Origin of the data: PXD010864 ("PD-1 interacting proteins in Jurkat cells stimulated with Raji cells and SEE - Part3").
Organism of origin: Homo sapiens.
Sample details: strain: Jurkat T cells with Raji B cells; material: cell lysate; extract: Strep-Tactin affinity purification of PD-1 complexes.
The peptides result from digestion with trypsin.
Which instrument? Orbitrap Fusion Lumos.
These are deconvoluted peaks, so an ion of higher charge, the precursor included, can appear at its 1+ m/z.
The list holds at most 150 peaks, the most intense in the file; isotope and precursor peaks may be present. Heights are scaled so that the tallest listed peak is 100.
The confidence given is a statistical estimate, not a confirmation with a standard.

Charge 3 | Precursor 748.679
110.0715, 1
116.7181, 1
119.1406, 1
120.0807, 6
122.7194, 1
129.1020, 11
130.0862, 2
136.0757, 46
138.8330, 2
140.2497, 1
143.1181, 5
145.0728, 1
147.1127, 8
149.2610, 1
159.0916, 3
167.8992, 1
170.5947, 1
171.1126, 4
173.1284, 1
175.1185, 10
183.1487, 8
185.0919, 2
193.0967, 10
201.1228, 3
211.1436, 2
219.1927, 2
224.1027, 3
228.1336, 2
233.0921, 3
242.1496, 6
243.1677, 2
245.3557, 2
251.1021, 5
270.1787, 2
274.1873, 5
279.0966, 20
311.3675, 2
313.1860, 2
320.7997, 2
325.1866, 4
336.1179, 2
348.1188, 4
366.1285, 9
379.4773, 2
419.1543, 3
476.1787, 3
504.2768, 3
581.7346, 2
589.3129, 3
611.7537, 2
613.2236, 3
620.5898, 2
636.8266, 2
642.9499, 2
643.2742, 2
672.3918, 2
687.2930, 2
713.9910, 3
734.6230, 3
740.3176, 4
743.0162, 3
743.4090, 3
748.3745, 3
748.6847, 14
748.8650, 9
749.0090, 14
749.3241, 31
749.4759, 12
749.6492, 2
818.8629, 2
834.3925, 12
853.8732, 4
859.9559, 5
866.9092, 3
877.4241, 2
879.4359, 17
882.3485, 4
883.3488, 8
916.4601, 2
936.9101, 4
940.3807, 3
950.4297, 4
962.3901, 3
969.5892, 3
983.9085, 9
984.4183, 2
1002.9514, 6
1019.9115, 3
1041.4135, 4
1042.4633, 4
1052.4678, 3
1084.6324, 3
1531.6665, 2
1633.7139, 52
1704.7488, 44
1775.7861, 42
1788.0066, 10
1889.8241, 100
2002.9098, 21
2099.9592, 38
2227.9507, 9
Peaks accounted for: 175.12 [y1 +R], 274.19 [y2 +V], 504.28 [y4 +TE], 834.39 [y7 +SQD], 1052.47 [y9 +SM], 1633.71 [y14], 1704.75 [y15 +A], 1775.79 [y16 +A], 1889.82 [y17 +N], 2002.91 [y18 +L], 2099.96 [y19 +P], 936.91 [y17-17^2+], 224.10 [b3-18], 143.12 [internal GI-28], 171.11 [internal GI], 183.15 [internal PL-28], 185.09 [internal SP], 211.14 [internal PL], 228.13 [internal LN], 325.19 [internal PLN], 136.08 [Y immonium]
Candidates:
1. GSPLNAAPYGIESMSQDTEVR + a sodium ion in place of a proton (+21.982 Da) (site open), good
Protein: Tyrosine-protein phosphatase non-receptor type 1 (PTPN1, P18031)